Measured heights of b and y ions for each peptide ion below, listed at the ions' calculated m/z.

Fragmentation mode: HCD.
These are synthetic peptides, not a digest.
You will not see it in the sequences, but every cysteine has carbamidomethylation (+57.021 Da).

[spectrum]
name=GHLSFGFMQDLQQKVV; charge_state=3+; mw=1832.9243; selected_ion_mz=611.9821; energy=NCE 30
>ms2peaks
118.086 Th, 299 y(1)
173.128 Th, 28 y(3)²⁺
195.088 Th, 198 b(2)
217.155 Th, 149 y(2)
308.172 Th, 157 b(3)
345.250 Th, 113 y(3)
373.685 Th, 65 b(7)²⁺
395.204 Th, 101 b(4)
439.205 Th, 70 b(8)²⁺
473.308 Th, 72 y(4)
479.272 Th, 25 y(8)²⁺
503.234 Th, 28 b(9)²⁺
542.272 Th, 76 b(5)
560.748 Th, 101 b(10)²⁺
599.294 Th, 320 b(6)
601.367 Th, 99 y(5)
617.290 Th, 31 b(11)²⁺
681.319 Th, 55 b(12)²⁺
714.451 Th, 76 y(6)
745.348 Th, 98 b(13)²⁺
746.362 Th, 999 b(7)
829.478 Th, 151 y(7)
858.930 Th, 114 b(15)²⁺
877.403 Th, 263 b(8)
957.536 Th, 77 y(8)
1005.461 Th, 73 b(9)
1088.577 Th, 28 y(9)
1120.488 Th, 151 b(10)
1233.572 Th, 89 b(11)
1361.631 Th, 114 b(12)
1489.689 Th, 73 b(13)

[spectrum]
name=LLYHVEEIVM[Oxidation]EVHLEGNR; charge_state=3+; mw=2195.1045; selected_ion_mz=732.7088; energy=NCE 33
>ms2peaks
175.119 Th, 297 y(1)
227.175 Th, 389 b(2)
346.183 Th, 294 y(3)
363.188 Th, 480 y(6)²⁺
412.722 Th, 135 y(7)²⁺
475.226 Th, 416 y(4)
527.298 Th, 259 b(4)
550.761 Th, 120 y(9)²⁺
588.310 Th, 684 y(5)
600.296 Th, 161 y(10)²⁺
622.323 Th, 38 b(10)²⁺
626.366 Th, 211 b(5)
656.838 Th, 103 y(11)²⁺
721.359 Th, 149 y(12)²⁺
725.369 Th, 999 y(6)
755.409 Th, 95 b(6)
785.880 Th, 341 y(13)²⁺
824.437 Th, 260 y(7)
835.414 Th, 307 y(14)²⁺
884.451 Th, 274 b(7)
903.944 Th, 130 y(15)²⁺
953.480 Th, 388 y(8)
954.482 Th, 161 b(16)²⁺
985.475 Th, 50 y(16)²⁺
997.535 Th, 263 b(8)
1096.604 Th, 124 b(9)
1100.515 Th, 199 y(9)
1199.584 Th, 120 y(10)

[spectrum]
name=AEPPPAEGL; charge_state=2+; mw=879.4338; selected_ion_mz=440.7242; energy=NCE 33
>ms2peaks
132.102 Th, 999 y(1)
189.123 Th, 421 y(2)
201.087 Th, 315 b(2)
298.140 Th, 148 b(3)
395.193 Th, 496 b(4)
486.256 Th, 149 y(5)
492.245 Th, 420 b(5)
583.309 Th, 308 y(6)
680.361 Th, 287 y(7)

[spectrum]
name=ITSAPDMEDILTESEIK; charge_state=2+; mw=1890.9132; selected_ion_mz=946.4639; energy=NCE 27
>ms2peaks
215.139 Th, 190 b(2)
260.197 Th, 50 y(2)
302.171 Th, 51 b(3)
373.208 Th, 53 b(4)
476.271 Th, 42 y(4)
605.314 Th, 41 y(5)
706.362 Th, 117 y(6)
760.363 Th, 866 y(13)²⁺
795.882 Th, 149 y(14)²⁺
819.446 Th, 151 y(7)
932.530 Th, 53 y(8)
1047.557 Th, 138 y(9)
1176.599 Th, 125 y(10)
1307.640 Th, 120 y(11)
1422.667 Th, 66 y(12)
1519.720 Th, 999 y(13)
1590.757 Th, 41 y(14)
1677.789 Th, 147 y(15)

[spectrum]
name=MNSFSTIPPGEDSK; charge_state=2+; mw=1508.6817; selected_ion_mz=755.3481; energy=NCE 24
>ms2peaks
147.113 Th, 59 y(1)
234.145 Th, 16 y(2)
246.091 Th, 69 b(2)
333.123 Th, 34 b(3)
480.191 Th, 16 b(4)
535.236 Th, 15 y(5)
632.289 Th, 37 y(6)
729.341 Th, 999 y(7)
781.355 Th, 46 b(7)
842.425 Th, 63 y(8)
943.473 Th, 50 y(9)
1030.505 Th, 108 y(10)
1177.573 Th, 32 y(11)
1264.606 Th, 56 y(12)

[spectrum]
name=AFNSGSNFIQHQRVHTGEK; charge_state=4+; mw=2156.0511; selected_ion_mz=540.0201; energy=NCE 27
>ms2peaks
147.113 Th, 217 y(1)
219.113 Th, 522 b(2)
434.225 Th, 120 y(4)
546.289 Th, 129 y(9)²⁺
560.957 Th, 232 y(14)³⁺
579.964 Th, 495 y(15)³⁺
602.281 Th, 176 b(11)²⁺
608.968 Th, 884 b(16)³⁺
608.975 Th, 884 y(16)³⁺
610.318 Th, 435 y(10)²⁺
646.989 Th, 999 y(17)³⁺
666.860 Th, 322 y(11)²⁺
696.012 Th, 178 y(18)³⁺
740.394 Th, 288 y(12)²⁺
797.416 Th, 242 y(13)²⁺
840.932 Th, 430 y(14)²⁺
869.443 Th, 591 y(15)²⁺
912.948 Th, 260 b(16)²⁺
912.959 Th, 260 y(16)²⁺

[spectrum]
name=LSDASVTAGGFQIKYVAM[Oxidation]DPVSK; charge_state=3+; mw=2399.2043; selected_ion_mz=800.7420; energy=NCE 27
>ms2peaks
147.113 Th, 146 y(1)
201.123 Th, 333 b(2)
234.145 Th, 115 y(2)
316.150 Th, 240 b(3)
387.187 Th, 213 b(4)
430.266 Th, 400 y(4)
474.219 Th, 148 b(5)
545.293 Th, 99 y(5)
692.328 Th, 129 y(6)
763.365 Th, 227 y(7)
828.427 Th, 317 y(15)²⁺
863.945 Th, 374 y(16)²⁺
914.469 Th, 999 y(17)²⁺
964.003 Th, 425 y(18)²⁺
1007.519 Th, 534 y(19)²⁺
1025.497 Th, 169 y(9)
1043.038 Th, 190 y(20)²⁺
1100.551 Th, 251 y(21)²⁺
1144.067 Th, 143 y(22)²⁺

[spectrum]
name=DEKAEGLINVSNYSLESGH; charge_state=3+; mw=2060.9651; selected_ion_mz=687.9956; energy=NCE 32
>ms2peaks
156.077 Th, 942 y(1)
213.098 Th, 299 y(2)
245.077 Th, 100 b(2)
300.130 Th, 640 y(3)
372.182 Th, 41 b(7)²⁺
373.172 Th, 63 b(3)
396.680 Th, 33 y(7)²⁺
428.724 Th, 73 b(8)²⁺
429.173 Th, 406 y(4)
444.209 Th, 122 b(4)
485.746 Th, 153 b(9)²⁺
535.280 Th, 135 b(10)²⁺
542.257 Th, 405 y(5)
573.251 Th, 190 b(5)
578.796 Th, 48 b(11)²⁺
629.289 Th, 848 y(6)
717.349 Th, 46 b(13)²⁺
743.357 Th, 999 b(7)
745.368 Th, 32 y(14)²⁺
792.352 Th, 434 y(7)
856.441 Th, 413 b(8)
906.395 Th, 380 y(8)
970.484 Th, 509 b(9)
993.427 Th, 788 y(9)
1069.552 Th, 59 b(10)
1092.496 Th, 101 y(10)
1206.539 Th, 87 y(11)
1270.627 Th, 25 b(12)

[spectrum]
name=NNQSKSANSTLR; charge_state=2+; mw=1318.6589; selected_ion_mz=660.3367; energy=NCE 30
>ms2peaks
175.119 Th, 287 y(1)
229.093 Th, 256 b(2)
288.203 Th, 65 y(2)
357.152 Th, 187 b(3)
438.749 Th, 44 y(8)²⁺
444.184 Th, 138 b(4)
546.294 Th, 144 y(10)²⁺
590.326 Th, 238 y(5)
603.315 Th, 323 y(11)²⁺
661.363 Th, 337 y(6)
748.395 Th, 999 y(7)
876.490 Th, 350 y(8)
963.522 Th, 735 y(9)
1091.580 Th, 242 y(10)

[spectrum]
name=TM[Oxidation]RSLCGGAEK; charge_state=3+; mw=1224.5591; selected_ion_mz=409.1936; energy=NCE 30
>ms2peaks
147.113 Th, 511 y(1)
202.611 Th, 19 y(4)²⁺
203.099 Th, 21 b(3)²⁺
231.121 Th, 20 y(5)²⁺
246.615 Th, 158 b(4)²⁺
249.090 Th, 34 b(2)
276.155 Th, 208 y(2)
303.157 Th, 62 b(5)²⁺
311.137 Th, 147 y(6)²⁺
347.193 Th, 128 y(3)
404.214 Th, 298 y(4)
405.191 Th, 35 b(3)
461.235 Th, 999 y(5)
489.245 Th, 412 y(9)²⁺
492.223 Th, 266 b(4)
562.763 Th, 390 y(10)²⁺
605.308 Th, 285 b(5)
621.266 Th, 628 y(6)
734.350 Th, 34 y(7)
950.418 Th, 29 b(9)

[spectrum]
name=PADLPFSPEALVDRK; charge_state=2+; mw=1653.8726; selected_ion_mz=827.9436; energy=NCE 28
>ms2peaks
147.113 Th, 31 y(1)
169.097 Th, 69 b(2)
284.124 Th, 732 b(3)
303.214 Th, 104 y(2)
397.208 Th, 437 b(4)
418.241 Th, 31 y(3)
494.261 Th, 49 b(5)
507.783 Th, 13 y(9)²⁺
517.309 Th, 24 y(4)
629.843 Th, 211 y(11)²⁺
641.329 Th, 35 b(6)
686.385 Th, 193 y(12)²⁺
701.430 Th, 45 y(6)
728.361 Th, 60 b(7)
743.899 Th, 51 y(13)²⁺
754.891 Th, 11 b(14)²⁺
779.417 Th, 54 y(14)²⁺
830.473 Th, 11 y(7)
927.526 Th, 282 y(8)
954.457 Th, 21 b(9)
1014.558 Th, 145 y(9)
1025.494 Th, 14 b(10)
1138.578 Th, 14 b(11)
1161.626 Th, 103 y(10)
1258.679 Th, 999 y(11)
1352.673 Th, 26 b(13)
1371.763 Th, 44 y(12)
1486.790 Th, 30 y(13)
1508.774 Th, 11 b(14)
1557.827 Th, 15 y(14)

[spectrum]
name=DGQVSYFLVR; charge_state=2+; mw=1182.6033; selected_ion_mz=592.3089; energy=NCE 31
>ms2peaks
173.056 Th, 129 b(2)
175.119 Th, 88 y(1)
274.187 Th, 55 y(2)
301.114 Th, 435 b(3)
349.205 Th, 3 y(5)²⁺
387.271 Th, 76 y(3)
392.721 Th, 1 y(6)²⁺
400.183 Th, 50 b(4)
487.215 Th, 12 b(5)
534.340 Th, 172 y(4)
650.278 Th, 3 b(6)
697.403 Th, 237 y(5)
784.435 Th, 999 y(6)
797.346 Th, 2 b(7)
883.504 Th, 510 y(7)
1011.562 Th, 11 y(8)

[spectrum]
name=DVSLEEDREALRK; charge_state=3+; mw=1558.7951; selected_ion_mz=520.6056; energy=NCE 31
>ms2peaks
147.113 Th, 13 y(1)
215.103 Th, 102 b(2)
244.171 Th, 9 y(4)²⁺
302.135 Th, 24 b(3)
386.743 Th, 31 y(6)²⁺
487.335 Th, 4 y(4)
508.778 Th, 39 y(8)²⁺
573.299 Th, 150 y(9)²⁺
629.841 Th, 157 y(10)²⁺
673.357 Th, 999 y(11)²⁺

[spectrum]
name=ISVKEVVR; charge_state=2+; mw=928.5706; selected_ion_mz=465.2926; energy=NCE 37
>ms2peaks
175.119 Th, 456 y(1)
201.123 Th, 214 b(2)
274.187 Th, 79 y(2)
315.700 Th, 353 y(5)²⁺
365.235 Th, 76 y(6)²⁺
373.256 Th, 264 y(3)
408.751 Th, 326 y(7)²⁺
428.287 Th, 15 b(4)
502.298 Th, 803 y(4)
557.329 Th, 8 b(5)
630.393 Th, 999 y(5)
729.462 Th, 369 y(6)
816.494 Th, 564 y(7)